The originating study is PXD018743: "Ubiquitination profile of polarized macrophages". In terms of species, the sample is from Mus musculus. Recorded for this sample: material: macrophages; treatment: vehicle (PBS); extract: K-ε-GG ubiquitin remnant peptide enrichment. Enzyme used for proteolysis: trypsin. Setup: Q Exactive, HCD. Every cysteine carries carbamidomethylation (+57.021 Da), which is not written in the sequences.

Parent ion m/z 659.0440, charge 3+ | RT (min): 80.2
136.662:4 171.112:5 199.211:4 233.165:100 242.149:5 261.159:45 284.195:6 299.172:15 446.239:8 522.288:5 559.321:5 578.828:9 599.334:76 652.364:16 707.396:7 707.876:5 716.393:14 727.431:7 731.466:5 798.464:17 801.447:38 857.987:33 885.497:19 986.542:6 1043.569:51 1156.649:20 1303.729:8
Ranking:
#1 FLLGLQFLGTSAKPPMVR (near certain, 99%)
Modifications: none
Molecular formula: C93H151N23O22S
Error: -1.2 ppm
Explained intensity: 97%
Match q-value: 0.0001
Source protein: Signal transducer and transcription activator 6 (Stat6, P52633)
Protein positions: 295-312
Order taken from the database: F1-L2, G4-L5, P14-R18
Peak identities:
* 599.334 = y5
* 727.431 = y6
* 798.464 = y7
* 885.497 = y8
* 986.542 = y9
* 1043.569 = y10
* 522.288 = y10^2
* 1156.649 = y11
* 578.828 = y11^2
* 1303.729 = y12
* 652.364 = y12^2
* 716.393 = y13^2
* 801.447 = y15^2
* 857.987 = y16^2
* 261.159 = b2
* 707.396 = y13-18^2
* 707.876 = y13-17^2
* 233.165 = a2
* 171.112 = int. LG
* 242.149 = int. LQ
* 284.195 = int. LLG
* 299.172 = int. GLQ
* 446.239 = int. GLQF